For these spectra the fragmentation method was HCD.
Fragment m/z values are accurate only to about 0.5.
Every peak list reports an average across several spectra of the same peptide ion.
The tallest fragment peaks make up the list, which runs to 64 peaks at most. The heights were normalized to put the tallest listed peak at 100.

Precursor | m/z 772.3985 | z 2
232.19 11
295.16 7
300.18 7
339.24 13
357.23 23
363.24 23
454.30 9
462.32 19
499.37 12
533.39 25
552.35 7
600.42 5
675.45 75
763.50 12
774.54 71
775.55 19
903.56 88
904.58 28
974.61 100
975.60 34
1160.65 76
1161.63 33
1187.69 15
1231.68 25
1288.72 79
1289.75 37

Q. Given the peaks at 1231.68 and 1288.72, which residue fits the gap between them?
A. For a gap of 57.04, the match is glycine (G), with residue mass 57.02.

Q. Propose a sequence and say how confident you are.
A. {"AAIGADAAEVAAAVMGR": "confident"}

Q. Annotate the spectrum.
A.
mz,ion
232.19,y2
363.24,y3
462.32,y4
533.39,y5
675.45,y7
774.54,y8
903.56,y9
974.61,y10
1160.65,y12
1231.68,y13
1288.72,y14
499.37,b6
295.16,b4-H2O
552.35,b7-H2O
763.50,p-H2O++
775.55,y8 13C
904.58,y9 13C
975.60,y10 13C
1161.63,y12 13C
1289.75,y14 13C

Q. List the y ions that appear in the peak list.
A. y2, y3, y4, y5, y7, y8, y9, y10, y12, y13 and y14.

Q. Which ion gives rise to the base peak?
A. The ion y10 accounts for m/z 974.61: the last 10 residues (AEVAAAVMGR), charge 1+.